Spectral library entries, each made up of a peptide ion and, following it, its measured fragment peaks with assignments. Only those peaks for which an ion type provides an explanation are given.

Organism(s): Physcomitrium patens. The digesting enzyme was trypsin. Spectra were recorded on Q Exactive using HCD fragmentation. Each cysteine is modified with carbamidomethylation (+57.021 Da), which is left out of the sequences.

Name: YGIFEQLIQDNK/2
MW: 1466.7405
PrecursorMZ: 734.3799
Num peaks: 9
120.081 100 Imm-F
129.102 79 y1-H2O+
136.076 98 Imm-Y
221.090 66 b2+
261.155 73 y2+
376.179 39 y3+
504.239 50 y4+
987.509 48 y8+
1134.582 79 y9+
Certainty: 99%

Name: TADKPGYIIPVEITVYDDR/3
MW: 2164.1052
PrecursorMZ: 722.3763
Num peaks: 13
102.055 42 Imm-E
175.120 51 y1+
290.146 59 y2+
326.171 67 PVE internal
568.235 53 y4+
603.807 64 y10++
667.315 39 y5+
733.343 42 b7+
768.355 94 y6+
846.437 82 b8+
959.523 92 b9+
1109.533 43 y9+
1206.597 100 y10+
Certainty: 99%

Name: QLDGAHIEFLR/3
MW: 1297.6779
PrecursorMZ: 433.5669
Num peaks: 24
101.071 17 a1+
110.072 100 Imm-H
120.081 31 Imm-F
129.066 13 GA internal
158.093 10 y1-NH3+
175.119 33 y1+
215.139 29 IE-CO internal
225.123 12 b2-NH3+
243.134 15 IE internal
251.151 16 HI internal
266.126 11 GAH internal
302.647 13 b6-H2O++
381.152 18 DGAH internal
396.188 8 b4-H2O+
407.730 22 y6++
424.209 9 b8-NH3++
427.560 13 p-H2O+++
435.271 35 y3+
467.224 17 b5-H2O+
471.762 30 y8++
529.272 23 y9++
564.316 56 y4+
677.402 45 y5+
814.452 11 y6+
Certainty: 99%

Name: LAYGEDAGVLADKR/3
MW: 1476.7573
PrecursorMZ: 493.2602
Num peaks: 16
136.076 100 Imm-Y
157.133 65 a2+
175.121 67 y1+
185.128 29 b2+
221.092 26 YG internal
303.214 71 y2+
350.134 10 YGE internal
415.251 11 y8++
489.275 29 y4+
528.280 9 y10-H2O++
565.792 19 y11++
602.361 37 y5+
647.326 23 y12++
701.431 11 y6+
758.454 36 y7+
944.519 15 y9+
Certainty: 99%

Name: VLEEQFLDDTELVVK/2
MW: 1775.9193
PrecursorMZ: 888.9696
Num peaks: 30
101.071 13 Imm-Q
120.081 19 Imm-F
129.102 14 y1-H2O+
130.086 13 y1-NH3+
147.113 26 y1+
185.164 85 a2+
213.160 100 b2+
231.097 10 TE internal
240.098 15 EQ-H2O internal
241.081 26 EE-H2O internal
243.133 25 LE internal
246.180 38 y2+
258.108 21 EQ internal
259.091 18 EE internal
342.201 35 b3+
345.249 19 y3+
443.249 15 a4+
458.333 26 y4+
471.246 11 b4+
599.305 11 b5+
688.422 21 y6+
746.366 8 b6+
803.451 17 y7+
918.484 58 y8+
1031.562 71 y9+
1178.633 61 y10+
1289.644 22 y11-NH3+
1306.683 12 y11+
1435.711 23 y12+
1564.757 16 y13+
Certainty: 99%